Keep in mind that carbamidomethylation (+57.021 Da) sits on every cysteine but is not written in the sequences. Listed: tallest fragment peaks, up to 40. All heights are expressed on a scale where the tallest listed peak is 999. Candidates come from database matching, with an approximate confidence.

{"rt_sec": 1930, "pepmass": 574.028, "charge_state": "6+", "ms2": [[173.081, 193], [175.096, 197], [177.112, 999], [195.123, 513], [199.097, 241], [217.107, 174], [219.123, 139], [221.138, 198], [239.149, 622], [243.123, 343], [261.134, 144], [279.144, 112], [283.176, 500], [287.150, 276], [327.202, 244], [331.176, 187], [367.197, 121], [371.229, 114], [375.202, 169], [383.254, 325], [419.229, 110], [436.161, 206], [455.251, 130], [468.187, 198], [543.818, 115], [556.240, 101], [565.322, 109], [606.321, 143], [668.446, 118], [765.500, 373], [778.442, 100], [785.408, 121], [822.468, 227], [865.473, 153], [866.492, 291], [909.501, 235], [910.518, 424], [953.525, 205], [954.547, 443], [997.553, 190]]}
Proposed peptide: unassigned
Neutral mass: 3438.124 Da

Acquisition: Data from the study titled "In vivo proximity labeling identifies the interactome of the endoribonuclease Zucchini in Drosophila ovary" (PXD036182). Organism: Drosophila melanogaster. The sample: material: ovary; extract: streptavidin-enriched biotinylated peptides. Cleavage enzyme: trypsin. Which instrument and fragmentation? Orbitrap Eclipse and HCD.